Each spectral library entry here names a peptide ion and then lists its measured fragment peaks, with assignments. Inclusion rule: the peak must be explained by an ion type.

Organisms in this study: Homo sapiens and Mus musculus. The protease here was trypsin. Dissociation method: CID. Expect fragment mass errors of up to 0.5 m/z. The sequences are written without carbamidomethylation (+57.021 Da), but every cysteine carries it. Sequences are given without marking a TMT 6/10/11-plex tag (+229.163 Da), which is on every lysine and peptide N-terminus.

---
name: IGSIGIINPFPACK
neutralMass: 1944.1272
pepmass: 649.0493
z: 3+
msms:
  352.58: 41  # y4++
  359.23: 5  # y1-NH3
  376.44: 10  # y1
  442.43: 20  # b7++
  474.80: 66  # y6++
  499.28: 16  # b8++
  531.96: 39  # y7++
  536.39: 15  # y2
  548.01: 36  # b9++
  588.21: 9  # y8++
  607.46: 52  # y3
  621.64: 80  # b10++
  657.28: 3  # b5
  670.03: 4  # b11++
  704.33: 100  # y4
  770.45: 25  # b6
  771.65: 7  # b6 isotope
  785.57: 8  # b13++
  851.44: 6  # y5
  948.40: 29  # y6
  949.25: 7  # y6 isotope
  997.57: 45  # b8
  998.51: 11  # b8 isotope
  1062.47: 5  # y7
  1241.60: 18  # b10
  1242.69: 8  # b10 isotope
Match confidence: 99%

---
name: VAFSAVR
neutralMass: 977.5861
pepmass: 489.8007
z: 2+
msms:
  158.06: 8  # y1-NH3
  175.12: 38  # y1
  257.14: 9  # y2-NH3
  274.11: 4  # y2
  301.20: 18  # a1
  328.15: 4  # y3-NH3
  329.19: 22  # b1
  372.25: 4  # a2
  400.23: 15  # b2
  401.09: 4  # b2 isotope
  432.15: 6  # y4
  480.90: 71  # prec-H2O++
  547.26: 15  # b3
  579.20: 15  # y5
  616.46: 16  # b4-H2O
  634.47: 22  # b4
  650.27: 59  # y6
  705.53: 100  # b5
Match confidence: 99%

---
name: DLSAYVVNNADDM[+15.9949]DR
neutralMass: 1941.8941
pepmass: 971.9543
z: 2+
msms:
  345.26: 35  # b1
  437.26: 30  # y3
  616.28: 41  # b4
  779.31: 76  # b5
  780.33: 15  # b5 isotope
  878.57: 100  # b6
  963.02: 33  # prec-H2O++
  963.71: 51  # prec-NH3++
  1065.39: 42  # y9
  1391.45: 54  # b11
  1392.27: 26  # b11 isotope
  1598.59: 30  # y14
Match confidence: 99%

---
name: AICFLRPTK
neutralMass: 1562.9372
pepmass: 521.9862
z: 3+
msms:
  301.25: 7  # b1
  376.27: 29  # y1
  477.20: 9  # y2
  495.95: 84  # y6++ or b6++
  515.94: 20  # prec-H2O+++
  546.31: 11  # a3
  574.33: 100  # y3 or b3
  575.86: 21  # y7++
  632.53: 24  # y8++
  721.59: 27  # b4
  834.36: 9  # b5
Match confidence: 99%

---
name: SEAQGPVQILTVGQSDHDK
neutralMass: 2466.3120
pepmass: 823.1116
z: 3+
msms:
  359.32: 26  # y1-NH3
  376.43: 42  # y1
  491.31: 20  # y2
  570.36: 100  # b9++
  628.39: 43  # y3
  684.32: 16  # b5-H2O
  702.41: 28  # b5
  743.37: 15  # y4
  785.38: 33  # y12++
  799.49: 23  # b6
  898.43: 26  # b7
  989.17: 18  # b17++
  1015.38: 77  # y7
  1016.39: 21  # y7 isotope
  1026.49: 21  # b8
  1046.54: 25  # b18++
  1139.51: 16  # b9
Match confidence: 99%

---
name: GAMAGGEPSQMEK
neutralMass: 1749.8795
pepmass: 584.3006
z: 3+
msms:
  318.72: 3  # y3++
  376.19: 14  # y1
  377.04: 2  # y1 isotope
  382.63: 3  # y4++
  402.17: 5  # b7++
  450.67: 3  # b8++
  466.10: 22  # y6-NH3++ or y6-H2O++
  474.69: 100  # y6++
  494.21: 3  # b9++
  505.21: 34  # y2
  506.29: 5  # y2 isotope
  549.29: 16  # b10-H2O++
  558.37: 18  # b10++
  560.16: 4  # b4
  567.76: 3  # y8++
  578.16: 21  # prec-H2O+++
  617.16: 3  # b5
  623.88: 61  # b11++
  636.32: 23  # y3
  637.32: 3  # y3 isotope
  674.18: 3  # b6
  688.48: 14  # b12++ or y11-H2O++
  764.39: 3  # y4
  803.34: 69  # b7
  804.39: 15  # b7 isotope
  948.35: 6  # y6
  949.40: 1  # y6 isotope
  987.29: 2  # b9
  988.12: 1  # b9 isotope
  1115.39: 3  # b10
Match confidence: 99%